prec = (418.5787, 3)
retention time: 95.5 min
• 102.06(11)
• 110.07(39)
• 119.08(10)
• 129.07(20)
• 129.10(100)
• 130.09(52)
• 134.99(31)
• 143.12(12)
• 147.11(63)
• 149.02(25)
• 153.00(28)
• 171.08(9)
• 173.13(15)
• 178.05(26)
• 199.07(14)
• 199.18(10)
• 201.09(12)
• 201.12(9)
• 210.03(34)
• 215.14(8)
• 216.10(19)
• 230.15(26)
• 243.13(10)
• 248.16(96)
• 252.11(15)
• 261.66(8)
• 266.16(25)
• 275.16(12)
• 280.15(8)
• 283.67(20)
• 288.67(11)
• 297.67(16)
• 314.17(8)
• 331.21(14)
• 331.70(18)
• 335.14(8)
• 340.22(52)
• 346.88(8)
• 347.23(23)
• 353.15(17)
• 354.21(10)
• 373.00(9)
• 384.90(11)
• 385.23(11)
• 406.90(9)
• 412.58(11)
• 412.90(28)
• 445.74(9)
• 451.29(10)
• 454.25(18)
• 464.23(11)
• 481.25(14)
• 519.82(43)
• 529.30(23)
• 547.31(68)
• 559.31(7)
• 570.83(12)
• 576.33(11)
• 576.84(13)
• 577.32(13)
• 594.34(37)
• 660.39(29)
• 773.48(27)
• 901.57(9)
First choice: TNHKLIEAVTK
Confidence: firm, 99%
Formula: C55H96N16O17 | Precursor error: +0.3 ppm | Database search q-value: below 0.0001 | Source protein: Large ribosomal subunit protein bL19 (rplS, P66082) | Neutral mass: 1252.714 Da | Residues the ladder does not order: E7-A8
Labelled peaks:
• 102.06(11) (Imm-E)
• 110.07(39) (Imm-H)
• 119.08(10) (unknown)
• 129.07(20) (unknown)
• 129.10(100) (y1-H2O)
• 130.09(52) (y1-NH3)
• 134.99(31) (unknown)
• 143.12(12) (unknown)
• 147.11(63) (y1)
• 149.02(25) (unknown)
• 153.00(28) (unknown)
• 171.08(9) (unknown)
• 173.13(15) (unknown)
• 178.05(26) (unknown)
• 199.07(14) (b2-NH3)
• 199.18(10) (unknown)
• 201.09(12) (internal EA)
• 201.12(9) (y4-NH3 2+)
• 210.03(34) (unknown)
• 215.14(8) (internal IE-CO)
• 216.10(19) (b2)
• 230.15(26) (y2-H2O)
• 243.13(10) (internal IE)
• 248.16(96) (y2)
• 252.11(15) (internal NH)
• 261.66(8) (unknown)
• 266.16(25) (internal HK)
• 275.16(12) (unknown)
• 280.15(8) (unknown)
• 283.67(20) (unknown)
• 288.67(11) (b5-H2O 2+)
• 297.67(16) (b5 2+)
• 314.17(8) (internal IEA)
• 331.21(14) (unknown)
• 331.70(18) (unknown)
• 335.14(8) (b3-H2O)
• 340.22(52) (unknown)
• 346.88(8) (y9 3+)
• 347.23(23) (y3)
• 353.15(17) (b3)
• 354.21(10) (b6 2+)
• 373.00(9) (unknown)
• 384.90(11) (y10 3+)
• 385.23(11) (y10 3+ iso1)
• 406.90(9) (unknown)
• 412.58(11) (precursor-H2O 3+)
• 412.90(28) (precursor-NH3 3+)
• 445.74(9) (b8-NH3 2+)
• 451.29(10) (y8 2+)
• 454.25(18) (b8 2+)
• 464.23(11) (b4-NH3)
• 481.25(14) (b4)
• 519.82(43) (y9 2+)
• 529.30(23) (y5-H2O)
• 547.31(68) (y5)
• 559.31(7) (unknown)
• 570.83(12) (unknown)
• 576.33(11) (b5-H2O)
• 576.84(13) (y10 2+)
• 577.32(13) (unknown)
• 594.34(37) (b5)
• 660.39(29) (y6)
• 773.48(27) (y7)
• 901.57(9) (y8)

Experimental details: The sample originates from Staphylococcus aureus. Experimental condition: material: cytoplasmic proteins; method: label-free nanoLC-MS/MS. Protease for the digest: trypsin.